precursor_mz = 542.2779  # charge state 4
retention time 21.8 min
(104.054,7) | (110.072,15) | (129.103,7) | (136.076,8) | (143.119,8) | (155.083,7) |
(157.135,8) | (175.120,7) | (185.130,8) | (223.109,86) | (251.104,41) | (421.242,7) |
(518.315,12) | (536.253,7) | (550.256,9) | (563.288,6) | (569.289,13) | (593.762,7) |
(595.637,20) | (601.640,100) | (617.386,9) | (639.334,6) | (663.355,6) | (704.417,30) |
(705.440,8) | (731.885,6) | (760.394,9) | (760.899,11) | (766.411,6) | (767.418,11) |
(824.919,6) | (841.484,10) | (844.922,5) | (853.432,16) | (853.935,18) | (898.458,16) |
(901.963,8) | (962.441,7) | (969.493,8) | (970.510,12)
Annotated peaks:
| m/z | ion |
|---|---|
| 175.120 | y1 |
| 518.315 | y4 |
| 617.386 | y5 |
| 704.417 | y6 |
| 841.484 | y7 |
| 421.242 | y7^2 |
| 970.510 | y8 |
| 663.355 | y11^2 |
| 731.885 | y12^2 |
| 760.394 | y13^2 |
| 824.919 | y14^2 |
| 853.432 | y15^2 |
| 569.289 | y15^3 |
| 901.963 | y16^2 |
| 601.640 | y16^3 |
| 639.334 | y17^3 |
| 251.104 | b2 |
| 844.922 | y15-NH3^2 |
| 223.109 | a2 |
| 155.083 | internal PG |
| 104.054 | imm(M) |
| 110.072 | imm(H) |
| 136.076 | imm(Y) |
| 760.899 | y13^2 M+1 |
| 853.935 | y15^2 M+1 |
Possible identities:
1. SYIPGEGHNLQEHSVVMIR: almost certain
Modifications: none
Chemical formula: C94H148N28O29S
Calculated monoisotopic mass: 2165.0688 Da
Cleavages seen: 13 of 18
Protein: Small ribosomal subunit protein uS12 (rpsL, A0A4P6HSS4)
Precursor neutral mass: 2165.082 Da
Termini: one end was not made by the enzyme
Stretches of unproven order: S1-Y2, N9-Q11, V16-I18

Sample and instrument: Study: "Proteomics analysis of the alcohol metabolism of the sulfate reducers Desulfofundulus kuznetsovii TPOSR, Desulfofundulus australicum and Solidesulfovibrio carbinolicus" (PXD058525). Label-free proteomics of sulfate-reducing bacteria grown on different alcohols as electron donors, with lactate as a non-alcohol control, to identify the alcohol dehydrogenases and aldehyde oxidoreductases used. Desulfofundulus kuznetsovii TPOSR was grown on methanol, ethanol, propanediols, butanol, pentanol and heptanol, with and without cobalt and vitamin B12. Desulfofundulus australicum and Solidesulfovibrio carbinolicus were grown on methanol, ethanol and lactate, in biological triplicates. Conditions of this sample: material: cells; genotype: wild type; treatment: electron donor: ethanol; dose: 20 mM; medium: sulfate basal medium with cobalt and vitamin B12; time: mid-exponential phase. The peptides result from digestion with trypsin. Mass spectrometer: Orbitrap Exploris 480. Fragmentation method: HCD.